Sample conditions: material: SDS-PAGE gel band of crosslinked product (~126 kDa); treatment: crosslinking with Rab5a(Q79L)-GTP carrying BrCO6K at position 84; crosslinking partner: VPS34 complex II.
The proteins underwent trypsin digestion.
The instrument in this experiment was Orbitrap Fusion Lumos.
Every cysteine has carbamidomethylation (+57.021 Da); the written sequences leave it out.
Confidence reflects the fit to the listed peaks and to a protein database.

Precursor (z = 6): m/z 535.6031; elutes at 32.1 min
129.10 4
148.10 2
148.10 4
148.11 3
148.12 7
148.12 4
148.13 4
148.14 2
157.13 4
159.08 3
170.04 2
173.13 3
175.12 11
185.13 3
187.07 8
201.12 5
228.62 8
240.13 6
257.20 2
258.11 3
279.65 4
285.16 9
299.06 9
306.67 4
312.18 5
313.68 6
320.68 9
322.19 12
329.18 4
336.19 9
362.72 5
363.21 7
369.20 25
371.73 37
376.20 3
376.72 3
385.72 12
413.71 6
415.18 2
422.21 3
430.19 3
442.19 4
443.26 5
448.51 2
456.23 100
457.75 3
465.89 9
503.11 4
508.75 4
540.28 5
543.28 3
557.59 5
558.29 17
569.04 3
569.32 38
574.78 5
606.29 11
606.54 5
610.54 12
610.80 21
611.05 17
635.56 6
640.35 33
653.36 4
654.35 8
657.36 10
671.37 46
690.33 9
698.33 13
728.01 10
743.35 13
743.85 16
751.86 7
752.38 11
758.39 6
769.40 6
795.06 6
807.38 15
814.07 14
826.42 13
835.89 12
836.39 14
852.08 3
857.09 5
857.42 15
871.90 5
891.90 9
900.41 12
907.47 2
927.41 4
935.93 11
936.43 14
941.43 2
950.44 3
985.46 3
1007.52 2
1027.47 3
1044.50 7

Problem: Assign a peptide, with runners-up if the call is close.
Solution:
- KKGEDLVGSLNGGHANVHPSQEQGEALSGHR (0.99)

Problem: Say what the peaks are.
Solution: 129.10 [b2²⁺] | 157.13 [internal AL-CO] | 159.08 [internal GE-CO] | 173.13 [internal SL-CO] | 175.12 [y1] | 185.13 [internal AL] | 187.07 [internal GE] | 201.12 [internal SL] | 228.62 [y4²⁺] | 257.20 [b2] | 258.11 [internal QE] | 279.65 [b5²⁺] | 285.16 [y5²⁺] | 312.18 [y2] | 320.68 [y6²⁺] | 329.18 [internal ALSG] | 336.19 [b6²⁺] | 369.20 [y3] | 376.20 [y7-H2O²⁺] | 376.72 [b7-H2O²⁺] | 385.72 [b7²⁺] | 413.71 [y8²⁺] | 415.18 [internal GEDL] | 422.21 [internal HANV] | 430.19 [internal KGED] | 442.19 [internal PSQE] | 443.26 [b4] | 456.23 [y4] | 457.75 [b9²⁺] | 465.89 [y13³⁺] | 540.28 [b5-H2O] | 558.29 [b5] | 569.32 [y5] | 606.29 [y11²⁺] | 640.35 [y6] | 653.36 [b6-H2O] | 654.35 [b6-NH3] | 671.37 [b6] | 698.33 [y13²⁺] | 728.01 [y21³⁺] | 752.38 [b22³⁺] | 769.40 [y7] | 795.06 [b23³⁺] | 814.07 [b24³⁺] | 826.42 [y8] | 857.09 [b25³⁺] | 907.47 [b18²⁺]